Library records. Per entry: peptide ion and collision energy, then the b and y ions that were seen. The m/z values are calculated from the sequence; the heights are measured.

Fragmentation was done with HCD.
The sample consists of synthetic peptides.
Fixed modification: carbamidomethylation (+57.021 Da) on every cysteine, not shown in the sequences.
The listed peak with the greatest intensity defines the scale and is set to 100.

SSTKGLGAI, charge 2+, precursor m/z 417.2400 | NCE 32
132.102[100] "y1"
175.071[17] "b2"
203.139[17] "y2"
260.160[3] "y3"
330.208[1] "y7++"
373.245[1] "y4"
430.266[2] "y5"
461.235[5] "b5"
558.361[9] "y6"
574.320[6] "b6"
631.341[22] "b7"
659.409[24] "y7"
702.378[16] "b8"
746.441[5] "y8"

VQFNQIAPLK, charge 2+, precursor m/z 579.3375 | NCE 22
147.113[7] "y1"
228.134[96] "b2"
260.197[2] "y2"
357.250[49] "y3"
375.203[10] "b3"
428.287[27] "y4"
465.774[4] "y8++"
489.246[3] "b4"
529.803[23] "y9++"
541.371[9] "y5"
617.304[4] "b5"
669.429[5] "y6"
730.388[7] "b6"
783.472[18] "y7"
801.425[11] "b7"
930.541[100] "y8"
1011.562[2] "b9"
1058.599[2] "y9"

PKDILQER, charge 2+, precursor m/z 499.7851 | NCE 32
175.119[22] "y1"
226.155[17] "b2"
304.162[2] "y2"
341.182[9] "b3"
432.220[8] "y3"
451.259[24] "y7++"
454.266[3] "b4"
545.304[20] "y4"
567.350[1] "b5"
658.388[27] "y5"
773.415[100] "y6"
824.451[1] "b7"
901.510[25] "y7"

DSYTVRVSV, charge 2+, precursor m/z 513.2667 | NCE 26
118.086[6] "y1"
203.066[19] "b2"
205.118[14] "y2"
304.187[2] "y3"
330.706[1] "y6++"
361.677[3] "b6++"
366.130[5] "b3"
412.237[18] "y7++"
454.727[2] "b8++"
460.288[22] "y4"
467.177[6] "b4"
559.356[43] "y5"
660.404[100] "y6"
722.347[8] "b6"
821.415[11] "b7"
823.467[40] "y7"
908.447[6] "b8"

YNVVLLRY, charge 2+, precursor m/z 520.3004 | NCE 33
182.081[5] "y1"
278.114[94] "b2"
338.182[9] "y2"
377.182[17] "b3"
451.266[21] "y3"
564.350[83] "y4"
663.419[100] "y5"
762.487[75] "y6"
876.530[30] "y7"